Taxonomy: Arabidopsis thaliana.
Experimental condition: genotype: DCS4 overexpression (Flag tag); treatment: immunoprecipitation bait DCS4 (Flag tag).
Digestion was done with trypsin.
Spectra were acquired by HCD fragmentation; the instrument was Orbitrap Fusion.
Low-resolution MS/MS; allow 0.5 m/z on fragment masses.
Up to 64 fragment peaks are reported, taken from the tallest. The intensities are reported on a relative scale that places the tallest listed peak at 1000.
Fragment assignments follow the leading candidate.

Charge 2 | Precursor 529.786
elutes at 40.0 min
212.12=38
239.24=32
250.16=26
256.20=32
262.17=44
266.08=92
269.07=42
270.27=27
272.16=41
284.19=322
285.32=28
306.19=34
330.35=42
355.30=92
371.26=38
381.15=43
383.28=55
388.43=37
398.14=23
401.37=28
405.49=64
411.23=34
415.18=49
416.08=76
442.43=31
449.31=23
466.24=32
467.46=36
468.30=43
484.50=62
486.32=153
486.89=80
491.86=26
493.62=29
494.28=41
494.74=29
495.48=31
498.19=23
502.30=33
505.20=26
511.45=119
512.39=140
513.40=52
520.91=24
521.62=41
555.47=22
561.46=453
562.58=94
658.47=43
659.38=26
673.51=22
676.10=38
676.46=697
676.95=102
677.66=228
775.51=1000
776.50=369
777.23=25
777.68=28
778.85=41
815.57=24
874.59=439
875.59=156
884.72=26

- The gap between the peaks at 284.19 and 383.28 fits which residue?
  Peak-to-peak difference 99.09; matches valine (V), residue mass 99.07.

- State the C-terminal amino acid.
  Arginine, i.e. R.

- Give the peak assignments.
  y2 +MR 306.19 | y5 +GVV 561.46 | y6 +D 676.46 | y7 +V 775.51 | y8 +V 874.59 | b3 +SPV 284.19 | b4 +V 383.28 | b6 +DG 555.47 | y6-H2O 658.47 | a3 256.20 | a4 355.30 | y4-H2O or y9++ 486.32 | y5 iso1 562.58 | y7 iso1 776.50 | y8 iso1 875.59

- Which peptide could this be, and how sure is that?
  SPVVDGVVMR
How sure: 99%

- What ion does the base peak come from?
  The annotation at m/z 775.51 is y7, which stands for the last 7 residues (VDGVVMR), charge 1+.

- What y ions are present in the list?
  y2, y5, y6, y7 and y8.

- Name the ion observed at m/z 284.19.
  m/z 284.19: b3, the first 3 residues (SPV), charge 1+.